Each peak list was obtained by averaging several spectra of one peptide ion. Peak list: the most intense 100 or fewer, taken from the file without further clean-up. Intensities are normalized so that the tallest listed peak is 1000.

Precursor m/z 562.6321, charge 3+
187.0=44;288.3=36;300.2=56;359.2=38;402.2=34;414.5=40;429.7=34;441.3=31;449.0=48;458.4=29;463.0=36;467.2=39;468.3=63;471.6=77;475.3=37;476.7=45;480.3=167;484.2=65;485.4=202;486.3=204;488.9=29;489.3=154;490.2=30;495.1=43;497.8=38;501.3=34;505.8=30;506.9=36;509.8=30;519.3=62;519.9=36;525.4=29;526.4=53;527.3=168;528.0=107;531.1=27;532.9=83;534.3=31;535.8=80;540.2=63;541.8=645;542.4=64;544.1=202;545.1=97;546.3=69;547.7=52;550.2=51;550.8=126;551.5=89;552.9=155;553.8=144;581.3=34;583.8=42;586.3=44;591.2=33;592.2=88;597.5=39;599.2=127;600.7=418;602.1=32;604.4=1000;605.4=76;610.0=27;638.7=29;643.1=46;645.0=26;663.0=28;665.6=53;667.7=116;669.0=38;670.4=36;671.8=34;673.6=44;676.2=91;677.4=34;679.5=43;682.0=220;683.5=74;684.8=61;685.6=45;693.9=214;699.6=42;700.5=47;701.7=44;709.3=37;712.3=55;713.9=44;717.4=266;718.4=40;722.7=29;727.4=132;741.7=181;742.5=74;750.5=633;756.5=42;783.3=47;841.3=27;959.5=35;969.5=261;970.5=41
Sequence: SVLGELQNQIDSNLR (0.99)
Modifications: none
Elemental formula: C70H120N22O26
Intensity explained: 55%
Protein's organism: Schizosaccharomyces pombe
Order not fixed by the main ion series: S1-V2, G4-E5, N8-Q9, L14-R15
Peak identities: 288.3 [y2 +LR], 402.2 [y3 +N], 489.3 [y4 +S], 604.4 [y5 +D], 717.4 [y6 +I], 959.5 [y8 +NQ], 480.3 [y8++], 544.1 [y9++ +Q], 600.7 [y10++ +L], 693.9 [y12++ +GE], 750.5 [y13++ +L], 300.2 [b3 +SVL], 486.3 [b5 +GE], 727.4 [b7 +LQ], 969.5 [b9 +NQ], 485.4 [b9++], 541.8 [b10++ +I], 586.3 [y5-H2O], 468.3 [b5-H2O], 581.3 [b6-H2O], 532.9 [b10-H2O++], 599.2 [b6 or b11++], 490.2 [y4 13C], 605.4 [y5 13C], 718.4 [y6 13C], 970.5 [b9 13C]

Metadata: Sample origin: Schizosaccharomyces pombe. Fragmented using CID. Fragment m/z values are accurate only to about 0.5.